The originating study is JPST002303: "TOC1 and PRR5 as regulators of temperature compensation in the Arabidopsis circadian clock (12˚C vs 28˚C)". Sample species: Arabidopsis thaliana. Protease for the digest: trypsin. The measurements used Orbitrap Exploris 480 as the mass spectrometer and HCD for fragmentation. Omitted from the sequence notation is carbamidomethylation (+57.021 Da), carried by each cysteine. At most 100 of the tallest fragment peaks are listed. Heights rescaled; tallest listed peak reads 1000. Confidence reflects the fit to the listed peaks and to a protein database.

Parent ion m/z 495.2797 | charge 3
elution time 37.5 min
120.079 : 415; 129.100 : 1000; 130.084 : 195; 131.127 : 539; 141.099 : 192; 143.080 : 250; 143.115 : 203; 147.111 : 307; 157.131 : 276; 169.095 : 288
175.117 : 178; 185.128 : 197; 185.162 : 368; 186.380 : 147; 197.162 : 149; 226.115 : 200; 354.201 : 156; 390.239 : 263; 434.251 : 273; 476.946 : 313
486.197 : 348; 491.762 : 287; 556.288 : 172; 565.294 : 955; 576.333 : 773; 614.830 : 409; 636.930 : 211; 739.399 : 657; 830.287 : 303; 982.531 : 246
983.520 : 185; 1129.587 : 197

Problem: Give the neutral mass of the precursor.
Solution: In daltons, 1482.817, from (m/z − 1.00728) × 3.

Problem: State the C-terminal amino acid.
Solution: Arginine, symbol R.

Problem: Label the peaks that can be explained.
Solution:
- F immonium, 120.079
- b2, 143.080
- y1, 175.117
- y3, 390.239
- y7²⁺, 434.251
- y8²⁺, 491.762
- y9-H2O²⁺, 556.288
- y9²⁺, 565.294
- y5, 576.333
- y10²⁺, 614.830
- y6, 739.399
- y9, 1129.587

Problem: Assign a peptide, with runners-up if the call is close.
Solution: AALVFDKYSVSKR
Confidence in the match: very strong, 99%

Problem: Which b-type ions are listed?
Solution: b2.

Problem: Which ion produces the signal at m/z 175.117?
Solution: At m/z 175.117: y1, corresponding to the last residue (R), charge 1+.

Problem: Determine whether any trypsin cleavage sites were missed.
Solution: 2 altogether: after K7 and K12.

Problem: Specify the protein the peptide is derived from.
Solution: ABC transporter G family member 36 (ABCG36, Q9XIE2), residues 509 to 521; it is shared, with other genes numbering 1.